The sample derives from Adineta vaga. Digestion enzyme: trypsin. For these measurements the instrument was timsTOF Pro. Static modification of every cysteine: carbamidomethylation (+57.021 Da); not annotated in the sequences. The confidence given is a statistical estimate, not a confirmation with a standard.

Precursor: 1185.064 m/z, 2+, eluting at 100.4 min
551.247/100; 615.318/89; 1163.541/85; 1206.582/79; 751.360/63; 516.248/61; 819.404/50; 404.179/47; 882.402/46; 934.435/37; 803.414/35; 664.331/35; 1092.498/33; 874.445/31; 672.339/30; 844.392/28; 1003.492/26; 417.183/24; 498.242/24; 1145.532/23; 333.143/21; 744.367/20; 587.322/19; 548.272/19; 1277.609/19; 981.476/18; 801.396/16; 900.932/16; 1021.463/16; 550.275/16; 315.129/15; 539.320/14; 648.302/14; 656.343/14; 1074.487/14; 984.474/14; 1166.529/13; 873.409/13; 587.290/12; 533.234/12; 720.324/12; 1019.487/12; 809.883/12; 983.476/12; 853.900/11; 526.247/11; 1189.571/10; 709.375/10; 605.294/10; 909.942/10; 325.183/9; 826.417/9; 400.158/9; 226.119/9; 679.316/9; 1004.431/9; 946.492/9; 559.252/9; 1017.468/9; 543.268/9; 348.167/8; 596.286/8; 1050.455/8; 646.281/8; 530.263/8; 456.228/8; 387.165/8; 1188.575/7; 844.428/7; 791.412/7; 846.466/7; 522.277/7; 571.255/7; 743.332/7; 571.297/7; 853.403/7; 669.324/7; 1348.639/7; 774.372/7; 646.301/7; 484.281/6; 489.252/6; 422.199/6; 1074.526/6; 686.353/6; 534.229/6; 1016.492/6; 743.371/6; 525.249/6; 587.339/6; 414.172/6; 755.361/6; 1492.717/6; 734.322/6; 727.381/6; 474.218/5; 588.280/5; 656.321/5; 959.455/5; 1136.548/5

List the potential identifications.
GMLDVVGFDSAAPQVMSLFAEGQ (99%)

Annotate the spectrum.
y(5)+ (551.247), b(6)+ (615.318), b(12)+ (1163.541), y(11)+ (1206.582), y(7)+ (751.360), b(5)+ (516.248), b(8)+ (819.404), y(4)+ (404.179), y(8)+ (882.402), b(9)+ (934.435), y(6)+ (664.331), b(11)+ (1092.498), b(7)+ (672.339), b(4)+ (417.183), b(5)-H2O+ (498.242), b(12)-H2O+ (1145.532), y(3)+ (333.143), a(6)+ (587.322), y(12)+ (1277.609), y(9)+ (981.476), b(8)-H2O+ (801.396), b(10)+ (1021.463), y(3)-H2O+ (315.129), PQVMSL internal (656.343), b(11)-H2O+ (1074.487), y(5)-H2O+ (533.234), y(11)-NH3+ (1189.571), PQ internal (226.119), PQVM internal (456.228), y(11)-H2O+ (1188.575), a(8)+ (791.412), y(13)+ (1348.639)

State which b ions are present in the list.
b4, b5, b6, b7, b8, b9, b10, b11 and b12.

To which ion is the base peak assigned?
The ion observed at m/z 551.247 is y(5)+. It represents the last 5 residues (FAEGQ), charge 1+.